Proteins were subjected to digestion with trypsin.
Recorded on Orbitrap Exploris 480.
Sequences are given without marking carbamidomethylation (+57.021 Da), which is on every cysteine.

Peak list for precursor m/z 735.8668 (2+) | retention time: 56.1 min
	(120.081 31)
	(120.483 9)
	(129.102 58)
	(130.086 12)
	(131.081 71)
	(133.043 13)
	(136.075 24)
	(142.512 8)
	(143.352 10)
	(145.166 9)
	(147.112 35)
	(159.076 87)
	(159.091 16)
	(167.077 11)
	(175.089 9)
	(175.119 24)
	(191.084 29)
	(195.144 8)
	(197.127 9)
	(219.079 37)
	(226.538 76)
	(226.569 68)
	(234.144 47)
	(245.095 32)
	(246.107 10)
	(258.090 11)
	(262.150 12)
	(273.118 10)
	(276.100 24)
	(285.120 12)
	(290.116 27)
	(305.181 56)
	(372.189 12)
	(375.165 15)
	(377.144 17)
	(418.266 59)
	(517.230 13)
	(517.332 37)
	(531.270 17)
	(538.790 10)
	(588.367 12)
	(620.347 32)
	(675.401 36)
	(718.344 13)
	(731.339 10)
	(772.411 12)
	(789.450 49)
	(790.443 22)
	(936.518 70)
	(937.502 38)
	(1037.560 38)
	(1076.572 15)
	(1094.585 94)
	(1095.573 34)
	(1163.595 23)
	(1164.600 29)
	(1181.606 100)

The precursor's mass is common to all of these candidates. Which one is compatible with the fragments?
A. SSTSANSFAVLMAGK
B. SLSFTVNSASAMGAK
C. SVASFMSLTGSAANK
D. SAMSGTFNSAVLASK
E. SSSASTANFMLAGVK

D, peptide SAMSGTFNSAVLASK. b and y ions matched in the spectrum: 2 for A, 1 for B, 1 for C, 15 for D and 1 for E.

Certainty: 0.99
Interpreted peaks: y12 1181.606, y11 1094.585, b2 159.076, a2 131.081, y9 936.518, y4 418.266, y1-H2O 129.102, y3 305.181, y8 789.450, y2 234.144, y10 1037.560, internal MS 219.079, y5 517.332, y7 675.401, y1 147.112, immonium F 120.081, internal MS-CO 191.084, y12-NH3 1164.600, b3 290.116, internal MSG 276.100, y12-H2O 1163.595, b4 377.144, y11-H2O 1076.572, y6 588.367, y1-NH3 130.086, internal NSAV 372.189, y8-NH3 772.411, internal MSG-H2O 258.090, internal SGT 246.107, internal NSA 273.118, y11-H2O^2+ 538.790